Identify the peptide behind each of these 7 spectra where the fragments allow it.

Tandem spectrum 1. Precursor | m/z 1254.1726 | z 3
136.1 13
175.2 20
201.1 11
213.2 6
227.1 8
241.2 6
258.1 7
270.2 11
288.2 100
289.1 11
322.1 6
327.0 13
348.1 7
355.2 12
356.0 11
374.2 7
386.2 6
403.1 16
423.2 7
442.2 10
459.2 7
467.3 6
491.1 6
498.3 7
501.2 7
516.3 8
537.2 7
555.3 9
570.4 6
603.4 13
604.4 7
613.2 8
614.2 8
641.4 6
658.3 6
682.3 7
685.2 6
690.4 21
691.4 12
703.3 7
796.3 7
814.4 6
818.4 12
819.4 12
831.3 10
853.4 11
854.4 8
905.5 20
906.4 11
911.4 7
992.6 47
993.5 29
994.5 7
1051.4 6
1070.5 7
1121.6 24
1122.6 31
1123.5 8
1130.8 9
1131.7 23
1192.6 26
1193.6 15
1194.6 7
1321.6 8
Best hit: AEEDSGNQNSEQIPDGGGGGGGGS[Phospho]DSEAESSQSSLDLR
Assignment confidence: 0.45
Not ruled out: AEEDSGNQNSEQIPDGGGGGGGGSDS[Phospho]EAESSQSSLDLR, probability 0.35; AEEDSGNQNS[Phospho]EQIPDGGGGGGGGSDSEAESSQSSLDLR, probability 0.15
Fragment matches (first sequence): 288.2 [y2] | 992.6 [y9] | 1122.6 [y24-H2O(2+)] | 993.5 [y9 13C] | 1192.6 [y11] | 1121.6 [y10] | 1131.7 [y24(2+)] | 690.4 [y6] | 905.5 [y8] | 175.2 [y1] | 403.1 [y3] | 1193.6 [y11 13C] | 603.4 [y5] | 818.4 [y7] | 691.4 [y6 13C] | 906.4 [y8 13C] | 201.1 [b2] | 270.2 [y2-H2O] | 831.3 [b8] | 1321.6 [y12] | 516.3 [y4] | 1070.5 [b24-H3PO4(2+)] | 498.3 [y4-H2O] | 703.3 [b7] | 911.4 [y19-H3PO4(2+)] | 685.2 [b7-H2O] | 386.2 [y3-NH3] | 814.4 [b8-NH3]

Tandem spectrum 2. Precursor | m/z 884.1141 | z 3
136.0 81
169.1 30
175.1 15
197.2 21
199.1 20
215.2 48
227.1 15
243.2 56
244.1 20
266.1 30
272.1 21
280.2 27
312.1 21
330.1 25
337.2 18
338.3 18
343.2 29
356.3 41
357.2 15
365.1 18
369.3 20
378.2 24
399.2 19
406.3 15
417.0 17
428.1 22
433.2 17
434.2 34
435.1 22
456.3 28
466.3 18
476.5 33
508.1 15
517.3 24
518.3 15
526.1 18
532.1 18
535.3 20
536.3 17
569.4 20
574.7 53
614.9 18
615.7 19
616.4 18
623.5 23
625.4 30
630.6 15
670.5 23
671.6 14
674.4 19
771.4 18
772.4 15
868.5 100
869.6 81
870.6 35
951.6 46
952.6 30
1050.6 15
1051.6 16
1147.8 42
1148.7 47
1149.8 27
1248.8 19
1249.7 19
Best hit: none found

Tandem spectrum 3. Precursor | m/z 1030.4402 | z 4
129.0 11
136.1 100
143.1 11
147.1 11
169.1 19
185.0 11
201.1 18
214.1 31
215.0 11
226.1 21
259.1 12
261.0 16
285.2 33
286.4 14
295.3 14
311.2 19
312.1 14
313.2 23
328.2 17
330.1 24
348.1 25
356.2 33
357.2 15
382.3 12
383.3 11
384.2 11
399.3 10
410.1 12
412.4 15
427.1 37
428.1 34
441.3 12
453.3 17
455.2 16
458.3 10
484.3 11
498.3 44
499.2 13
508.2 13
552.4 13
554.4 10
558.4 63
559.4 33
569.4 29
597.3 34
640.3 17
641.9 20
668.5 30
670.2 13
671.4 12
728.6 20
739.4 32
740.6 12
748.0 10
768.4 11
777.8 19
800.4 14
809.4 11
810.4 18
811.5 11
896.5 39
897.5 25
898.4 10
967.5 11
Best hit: not identified

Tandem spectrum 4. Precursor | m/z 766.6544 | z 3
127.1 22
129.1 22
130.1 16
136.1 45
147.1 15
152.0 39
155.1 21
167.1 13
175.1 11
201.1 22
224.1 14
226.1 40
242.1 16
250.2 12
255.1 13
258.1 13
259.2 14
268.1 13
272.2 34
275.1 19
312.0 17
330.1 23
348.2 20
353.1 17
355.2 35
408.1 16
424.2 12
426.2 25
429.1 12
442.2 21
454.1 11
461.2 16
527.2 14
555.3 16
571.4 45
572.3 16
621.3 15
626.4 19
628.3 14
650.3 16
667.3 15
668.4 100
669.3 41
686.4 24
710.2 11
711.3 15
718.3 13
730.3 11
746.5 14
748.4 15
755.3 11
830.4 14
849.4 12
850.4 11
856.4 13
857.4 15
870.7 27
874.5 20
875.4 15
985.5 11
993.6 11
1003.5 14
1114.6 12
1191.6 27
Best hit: none found

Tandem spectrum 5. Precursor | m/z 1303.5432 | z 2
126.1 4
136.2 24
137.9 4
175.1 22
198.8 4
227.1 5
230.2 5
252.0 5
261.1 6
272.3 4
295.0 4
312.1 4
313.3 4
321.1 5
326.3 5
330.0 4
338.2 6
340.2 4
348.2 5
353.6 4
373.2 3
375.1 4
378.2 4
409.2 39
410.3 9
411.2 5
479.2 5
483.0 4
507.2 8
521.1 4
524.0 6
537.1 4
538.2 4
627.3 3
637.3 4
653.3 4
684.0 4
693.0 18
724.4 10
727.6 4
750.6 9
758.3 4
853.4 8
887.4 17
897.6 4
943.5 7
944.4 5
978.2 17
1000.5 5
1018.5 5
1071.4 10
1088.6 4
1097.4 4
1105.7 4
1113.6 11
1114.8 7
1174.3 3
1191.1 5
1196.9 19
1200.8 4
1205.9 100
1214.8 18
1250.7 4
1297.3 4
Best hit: AES[Phospho]ADS[Phospho]LGSEDRDLLYSIDAYR
Assignment confidence: 0.85
Not ruled out: AES[Phospho]ADSLGS[Phospho]EDRDLLYSIDAYR, probability 0.10
Fragment matches (first sequence): 409.2 [y3] | 136.2 [immonium Y] | 175.1 [y1] | 693.0 [y11(2+)] | 887.4 [y7] | 978.2 [b9] | 1113.6 [y9] | 724.4 [y6] | 1071.4 [y19-H3PO4(2+)] | 750.6 [y12(2+)] | 410.3 [y3 13C] | 507.2 [y4-NH3] | 943.5 [y16(2+)] | 338.2 [y2] | 321.1 [y2-NH3] | 1000.5 [y8] | 637.3 [y5] | 340.2 [a3]

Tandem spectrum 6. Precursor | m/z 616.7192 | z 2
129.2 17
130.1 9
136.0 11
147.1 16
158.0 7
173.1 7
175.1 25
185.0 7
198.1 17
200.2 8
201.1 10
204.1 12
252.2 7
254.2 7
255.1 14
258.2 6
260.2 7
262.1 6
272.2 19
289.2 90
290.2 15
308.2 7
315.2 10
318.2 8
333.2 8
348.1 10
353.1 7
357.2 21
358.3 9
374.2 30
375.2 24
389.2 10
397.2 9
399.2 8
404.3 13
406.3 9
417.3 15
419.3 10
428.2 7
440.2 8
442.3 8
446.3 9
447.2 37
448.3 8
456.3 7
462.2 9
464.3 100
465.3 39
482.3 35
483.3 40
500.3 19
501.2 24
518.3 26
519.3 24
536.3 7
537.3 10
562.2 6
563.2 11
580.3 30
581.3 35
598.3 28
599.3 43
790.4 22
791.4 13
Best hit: GSAEGSS[Phospho]DEEGK
Assignment confidence: 0.40
Not ruled out: GSAEGS[Phospho]SDEEGK, probability 0.35; GS[Phospho]AEGSSDEEGK, probability 0.10
Fragment matches (first sequence): 374.2 [a5] | 790.4 [y8-H3PO4] | 129.2 [y1-H2O] | 198.1 [b3-H2O] | 147.1 [y1] | 791.4 [y8-H3PO4 13C] | 204.1 [y2] | 315.2 [y3-H2O] | 462.2 [y4] | 333.2 [y3]

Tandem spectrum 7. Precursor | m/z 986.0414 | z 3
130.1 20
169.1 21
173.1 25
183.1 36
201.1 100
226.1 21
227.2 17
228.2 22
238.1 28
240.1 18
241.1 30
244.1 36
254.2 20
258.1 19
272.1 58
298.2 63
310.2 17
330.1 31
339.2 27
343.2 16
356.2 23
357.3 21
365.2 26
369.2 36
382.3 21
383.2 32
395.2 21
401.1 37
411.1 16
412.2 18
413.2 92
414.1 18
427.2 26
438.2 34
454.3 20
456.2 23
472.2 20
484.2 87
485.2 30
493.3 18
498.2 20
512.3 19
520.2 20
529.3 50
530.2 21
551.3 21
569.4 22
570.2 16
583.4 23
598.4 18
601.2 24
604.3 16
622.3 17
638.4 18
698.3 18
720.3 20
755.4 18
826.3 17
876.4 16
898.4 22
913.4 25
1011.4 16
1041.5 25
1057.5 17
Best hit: EAAEAEPAEPSS[Phospho]PAAEAEGASAS[Phospho]STSS[Phospho]PK
Assignment confidence: 0.60
Not ruled out: EAAEAEPAEPS[Phospho]SPAAEAEGASAS[Phospho]STSS[Phospho]PK, probability 0.20
Fragment matches (first sequence): 201.1 [b2] | 272.1 [b3] | 401.1 [b4] | 244.1 [y2] | 183.1 [b2-H2O] | 383.2 [b4-H2O] | 427.2 [y7(2+)] | 1041.5 [y11-H3PO4] | 173.1 [a2] | 913.4 [y9-H3PO4] | 601.2 [b6] | 898.4 [b9] | 226.1 [y2-H2O] | 498.2 [y4] | 472.2 [b5] | 698.3 [b7] | 755.4 [y7-H3PO4] | 826.3 [y8-H3PO4] | 1011.4 [y9] | 411.1 [y3]

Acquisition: Sample organism: Mus musculus. Data acquired on Orbitrap Fusion Lumos. MS2 resolution: low (0.5 m/z tolerance).